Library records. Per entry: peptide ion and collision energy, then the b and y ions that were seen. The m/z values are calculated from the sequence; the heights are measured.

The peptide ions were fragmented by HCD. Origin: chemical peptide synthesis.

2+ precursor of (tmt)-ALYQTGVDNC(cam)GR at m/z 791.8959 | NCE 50
(175.119 25)[y1] (232.140 11)[y2] (301.207 100)[b1]
(392.171 7)[y3] (414.291 56)[b2] (506.214 23)[y4]
(577.355 22)[b3] (621.241 2)[y5] (705.413 9)[b4]
(777.331 2)[y7] (806.461 2)[b5] (863.482 2)[b6]

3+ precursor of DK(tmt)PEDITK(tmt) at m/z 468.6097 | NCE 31
(239.165 2)[y2²⁺] (376.276 58)[y1] (407.711 4)[b5²⁺]
(466.269 20)[y6²⁺] (473.292 100)[b2] (477.323 87)[y2]
(590.407 15)[y3] (699.387 10)[b4] (705.434 31)[y4]
(814.414 23)[b5] (834.477 11)[y5]

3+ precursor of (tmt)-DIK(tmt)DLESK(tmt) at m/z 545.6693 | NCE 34
(345.197 14)[b1] (376.276 5)[y1] (408.273 5)[b3²⁺]
(458.281 2)[b2] (463.308 17)[y2] (465.787 100)[b4²⁺]
(522.329 14)[b5²⁺] (586.850 17)[b6²⁺] (589.363 7)[y6²⁺]
(592.350 7)[y3] (645.905 17)[y7²⁺] (705.434 21)[y4]
(820.461 2)[y5]

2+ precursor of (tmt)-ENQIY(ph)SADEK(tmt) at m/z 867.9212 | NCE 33
(359.213 37)[b1] (376.276 41)[y1] (473.256 23)[b2]
(505.318 100)[y2] (601.314 35)[b3] (620.345 16)[y3]
(691.382 9)[y4] (714.398 31)[b4] (778.414 19)[y5]
(957.428 12)[b5] (1021.444 23)[y6] (1044.460 6)[b6]
(1115.497 8)[b7] (1134.528 15)[y7] (1230.524 46)[b8]
(1359.567 14)[b9] (1376.630 16)[y9]

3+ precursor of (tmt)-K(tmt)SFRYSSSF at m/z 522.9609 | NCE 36
(166.086 100)[y1] (253.118 43)[y2] (294.218 15)[b1²⁺]
(337.734 12)[b2²⁺] (411.268 24)[b3²⁺] (489.318 11)[b4²⁺]
(570.850 5)[b5²⁺] (587.428 3)[b1] (614.366 13)[b6²⁺]
(657.882 18)[b7²⁺] (701.398 16)[b8²⁺] (746.347 7)[y6]
(893.415 5)[y7] (980.447 24)[y8]

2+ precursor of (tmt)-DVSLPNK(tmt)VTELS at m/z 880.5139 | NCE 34
(219.134 3)[y2] (345.197 81)[b1] (444.266 39)[b2]
(510.300 1)[y7²⁺] (531.298 77)[b3] (606.871 61)[b7²⁺]
(615.369 2)[y9²⁺] (644.382 66)[b4] (656.405 54)[b8²⁺]
(706.929 36)[b9²⁺] (741.434 3)[b5] (771.451 100)[b10²⁺]
(827.993 36)[b11²⁺] (855.477 8)[b6] (905.551 6)[y6]
(1019.593 4)[y7] (1116.646 47)[y8] (1212.735 3)[b7]
(1229.730 6)[y9] (1311.804 1)[b8] (1316.762 9)[y10]
(1415.831 5)[y11]

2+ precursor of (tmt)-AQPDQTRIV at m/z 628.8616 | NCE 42
(118.086 1)[y1] (231.170 11)[y2] (301.207 62)[b1]
(387.271 7)[y3] (429.266 100)[b2] (488.319 6)[y4]
(513.780 28)[b7²⁺] (526.319 2)[b3] (570.322 2)[b8²⁺]
(616.378 63)[y5] (641.346 59)[b4] (731.405 4)[y6]
(769.404 15)[b5] (828.457 23)[y7] (870.452 7)[b6]
(956.516 7)[y8]

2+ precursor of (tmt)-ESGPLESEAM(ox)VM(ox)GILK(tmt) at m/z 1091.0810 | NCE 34
(359.213 52)[b1] (376.276 100)[y1] (446.245 33)[b2]
(489.360 58)[y2] (503.266 35)[b3] (600.319 4)[b4]
(602.444 11)[y3] (659.465 38)[y4] (713.403 27)[b5]
(806.501 12)[y5] (842.446 56)[b6] (905.569 7)[y6]
(929.478 16)[b7] (1052.604 4)[y7] (1123.642 3)[y8]
(1129.557 23)[b9] (1276.593 7)[b10] (1375.661 5)[b11]

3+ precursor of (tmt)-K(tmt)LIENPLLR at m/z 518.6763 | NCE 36
(175.119 25)[y1] (288.203 2)[y2] (294.218 9)[b1²⁺]
(350.760 12)[b2²⁺] (407.302 14)[b3²⁺] (471.823 27)[b4²⁺]
(498.340 11)[y4] (528.845 100)[b5²⁺] (577.371 21)[b6²⁺]
(587.428 3)[b1] (612.383 15)[y5] (633.913 22)[b7²⁺]
(690.455 8)[b8²⁺] (741.425 14)[y6] (813.596 1)[b3]
(854.509 10)[y7] (942.639 2)[b4] (967.594 13)[y8]
(1056.682 6)[b5]